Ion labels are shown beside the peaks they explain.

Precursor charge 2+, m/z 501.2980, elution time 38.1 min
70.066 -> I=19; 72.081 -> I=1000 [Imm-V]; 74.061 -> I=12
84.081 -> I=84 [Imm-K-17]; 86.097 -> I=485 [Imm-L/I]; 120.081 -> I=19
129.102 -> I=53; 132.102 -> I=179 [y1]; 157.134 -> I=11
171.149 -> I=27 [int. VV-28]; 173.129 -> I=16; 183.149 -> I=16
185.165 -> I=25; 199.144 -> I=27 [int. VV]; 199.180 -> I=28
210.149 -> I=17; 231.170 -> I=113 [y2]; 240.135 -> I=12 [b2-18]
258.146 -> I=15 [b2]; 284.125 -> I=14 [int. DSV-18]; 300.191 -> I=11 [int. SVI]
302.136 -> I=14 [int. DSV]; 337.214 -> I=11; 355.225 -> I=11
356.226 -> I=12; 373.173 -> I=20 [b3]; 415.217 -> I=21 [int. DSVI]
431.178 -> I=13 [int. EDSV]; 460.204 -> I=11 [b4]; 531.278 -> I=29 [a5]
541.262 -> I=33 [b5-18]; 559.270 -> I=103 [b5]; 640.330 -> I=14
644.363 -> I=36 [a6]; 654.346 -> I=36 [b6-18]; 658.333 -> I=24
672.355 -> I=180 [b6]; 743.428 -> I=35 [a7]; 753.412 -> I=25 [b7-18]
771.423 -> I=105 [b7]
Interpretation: KEDSVIVVL (confident, 99%)
Molecular formula: C45H80N10O15
Monoisotopic mass: 1000.5805 Da
Intensity explained: 90%
Protein: Alpha-1,3-mannosyl-glycoprotein 4-beta-N-acetylglucosaminyltransferase B (MGAT4B, Q9UQ53)
Residues: 175-183

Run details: The sample under study is from Homo sapiens. Recorded for this sample: material: kidney tumour tissue; clinical group: renal cell carcinoma; extract: HLA class I immunopeptides (W6/32 immunoprecipitation); fraction: 5. No digest: the peptides were measured without adding a protease. What were the spectra measured on? Q Exactive HF.